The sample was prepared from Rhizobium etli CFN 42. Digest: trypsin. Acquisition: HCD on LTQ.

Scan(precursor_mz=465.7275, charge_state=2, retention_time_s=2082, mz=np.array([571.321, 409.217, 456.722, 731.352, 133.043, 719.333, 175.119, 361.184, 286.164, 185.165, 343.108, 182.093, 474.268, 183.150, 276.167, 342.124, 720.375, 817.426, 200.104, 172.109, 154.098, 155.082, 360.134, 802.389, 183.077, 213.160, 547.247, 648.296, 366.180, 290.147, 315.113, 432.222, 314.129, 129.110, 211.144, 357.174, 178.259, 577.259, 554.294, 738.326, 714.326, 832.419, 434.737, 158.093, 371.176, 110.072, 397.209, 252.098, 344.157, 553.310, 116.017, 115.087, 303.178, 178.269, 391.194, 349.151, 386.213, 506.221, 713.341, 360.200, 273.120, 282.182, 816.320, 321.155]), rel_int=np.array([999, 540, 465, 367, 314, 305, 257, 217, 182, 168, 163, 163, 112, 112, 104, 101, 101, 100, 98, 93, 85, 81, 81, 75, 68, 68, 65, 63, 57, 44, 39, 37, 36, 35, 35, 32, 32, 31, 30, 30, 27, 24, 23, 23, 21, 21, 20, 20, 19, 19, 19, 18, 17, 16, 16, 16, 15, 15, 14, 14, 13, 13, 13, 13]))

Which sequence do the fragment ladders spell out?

With m/z 465.7275 and charge 2+, the precursor has a neutral mass of 929.440 Da.

The y series is read from the C-terminus and starts from water plus a proton (19.018):
y1 175.119: +156.101 = R
y2 290.147: +115.028 = D
y3 361.184: +71.037 = A
y4 474.268: +113.084 = L/I
y5 571.321: +97.053 = P
y6 731.352: +160.031 = C(+57.02)
y7 802.389: +71.037 = A
Subtracting the last y ion from MH+: 128.06 = Q

b series, read from the N-terminus, beginning at a proton (1.007):
b2 200.104: +199.097 = a gap that may be A + Q (this step gives no order)
b3 360.134: +160.030 = C(+57.02)

Matched to QAC[Carbamidomethyl]PIADR, 929.439 Da calc. Caveat: nothing in these steps tells L from I.

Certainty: 0.99
Fragment assignments:
imm(C(cam))	133.043
y1-17	158.093
a2	172.109
y1	175.119
b2-18	182.093
b2-17	183.077
PI-28 internal	183.150
b2	200.104
PI internal	211.144
y2-17	273.120
PIA internal	282.182
y5^2	286.164
y2	290.147
b3-18	342.124
b3-17	343.108
y3-17	344.157
y6-18^2	357.174
b3	360.134
y3	361.184
y6^2	366.180
C[Carbamidomethyl]PI internal	371.176
PIAD internal	397.209
prec-18^2	456.722
y4	474.268
y5-18	553.310
y5-17	554.294
y5	571.321
y6-18	713.341
y6-17	714.326
y6	731.352
b7-18	738.326
y7	802.389